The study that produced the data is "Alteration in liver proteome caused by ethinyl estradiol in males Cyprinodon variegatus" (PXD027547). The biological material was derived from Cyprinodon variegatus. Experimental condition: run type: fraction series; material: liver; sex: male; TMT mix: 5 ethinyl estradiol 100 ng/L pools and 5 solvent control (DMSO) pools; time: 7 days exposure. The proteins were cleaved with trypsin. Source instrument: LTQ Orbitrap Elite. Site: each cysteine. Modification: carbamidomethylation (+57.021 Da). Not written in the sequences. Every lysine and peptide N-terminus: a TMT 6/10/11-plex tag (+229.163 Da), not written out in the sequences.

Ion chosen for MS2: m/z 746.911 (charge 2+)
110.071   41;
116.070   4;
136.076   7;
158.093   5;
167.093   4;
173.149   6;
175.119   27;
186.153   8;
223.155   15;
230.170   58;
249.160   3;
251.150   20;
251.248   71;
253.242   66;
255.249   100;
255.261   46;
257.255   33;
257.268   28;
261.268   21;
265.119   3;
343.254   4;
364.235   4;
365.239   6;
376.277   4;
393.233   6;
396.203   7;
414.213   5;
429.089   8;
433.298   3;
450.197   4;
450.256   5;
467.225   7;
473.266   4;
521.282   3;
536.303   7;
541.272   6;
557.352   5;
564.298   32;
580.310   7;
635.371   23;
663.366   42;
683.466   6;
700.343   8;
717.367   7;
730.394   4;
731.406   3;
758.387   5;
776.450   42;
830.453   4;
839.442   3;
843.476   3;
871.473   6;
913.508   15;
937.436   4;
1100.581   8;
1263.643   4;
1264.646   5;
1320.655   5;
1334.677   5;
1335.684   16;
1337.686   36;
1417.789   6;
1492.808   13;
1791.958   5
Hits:
- YGNVIHLYER (prob. 0.99)
Calculated mass: 1491.8037 Da
Intensity explained: 39%
Bonds covered: 8 of 9
Neutral mass: 1491.807 Da
Order taken from the database: Y8-E9
What each peak is: 110.07 = imm H; 136.08 = imm Y; 158.09 = y(1)-NH3; 175.12 = y(1); 230.17 = tag ion; 364.24 = int IHL; 365.24 = a(1); 393.23 = b(1); 414.21 = int HLY; 450.20 = y(3)-NH3; 450.26 = b(2); 467.23 = y(3); 536.30 = a(3); 564.30 = b(3); 580.31 = y(4); 635.37 = a(4); 663.37 = b(4); 700.34 = y(5)-NH3; 717.37 = y(5); 776.45 = b(5); 830.45 = y(6); 913.51 = b(6); 1100.58 = y(9); 1492.81 = precursor